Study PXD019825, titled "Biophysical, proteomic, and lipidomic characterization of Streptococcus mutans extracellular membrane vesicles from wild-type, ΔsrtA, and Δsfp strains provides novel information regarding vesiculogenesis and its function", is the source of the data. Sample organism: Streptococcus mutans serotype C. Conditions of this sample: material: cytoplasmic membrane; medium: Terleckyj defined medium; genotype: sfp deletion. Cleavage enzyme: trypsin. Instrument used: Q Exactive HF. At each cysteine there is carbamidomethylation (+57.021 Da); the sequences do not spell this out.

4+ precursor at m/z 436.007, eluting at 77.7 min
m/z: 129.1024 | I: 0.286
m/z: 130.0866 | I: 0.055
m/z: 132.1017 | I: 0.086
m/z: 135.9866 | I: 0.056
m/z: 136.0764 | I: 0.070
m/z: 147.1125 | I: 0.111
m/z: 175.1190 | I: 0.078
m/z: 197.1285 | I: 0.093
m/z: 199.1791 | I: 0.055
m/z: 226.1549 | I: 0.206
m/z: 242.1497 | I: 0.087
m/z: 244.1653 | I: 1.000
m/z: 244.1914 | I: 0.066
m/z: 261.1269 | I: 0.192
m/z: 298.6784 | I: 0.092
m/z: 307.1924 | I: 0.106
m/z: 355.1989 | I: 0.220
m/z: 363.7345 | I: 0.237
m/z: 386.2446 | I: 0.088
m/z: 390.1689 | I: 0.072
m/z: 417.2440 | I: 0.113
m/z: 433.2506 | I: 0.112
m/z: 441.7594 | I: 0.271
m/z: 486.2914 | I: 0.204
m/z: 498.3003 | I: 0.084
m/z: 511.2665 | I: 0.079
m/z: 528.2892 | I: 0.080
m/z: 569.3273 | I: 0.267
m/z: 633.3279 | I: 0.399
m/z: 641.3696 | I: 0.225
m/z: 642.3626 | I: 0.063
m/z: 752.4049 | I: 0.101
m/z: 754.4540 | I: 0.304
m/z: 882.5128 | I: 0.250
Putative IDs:
#1 KRNEILQLLM(ox)LEPK | 99%
Modifications: oxidation on M10 | Monoisotopic mass: 1739.9968 Da | Share of listed intensity explained: 78% | Bonds covered: 9 of 13 | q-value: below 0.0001 | Protein match: Fe-S cluster assembly ATPase SufC (sufC, A0AAX1K0V3) | Residues: 152-165 | Organism: Streptococcus mutans | Residues whose order the peaks leave open: K1-E4, L11-E12
What each peak is:
129.1024  y1-H2O+
130.0866  y1-NH3+
147.1125  y1+
226.1549  y2-H2O+
242.1497  internal-LQ
244.1653  y2+
261.1269  internal-LM(ox)
355.1989  y3-H2O+
390.1689  internal-M(ox)LE
433.2506  b7-NH3++
441.7594  b7++
486.2914  y4+
498.3003  b8++
511.2665  b4-NH3+
528.2892  b4+
569.3273  y5-CH4SO+
633.3279  y5+
641.3696  b5+
754.4540  b6+
882.5128  b7+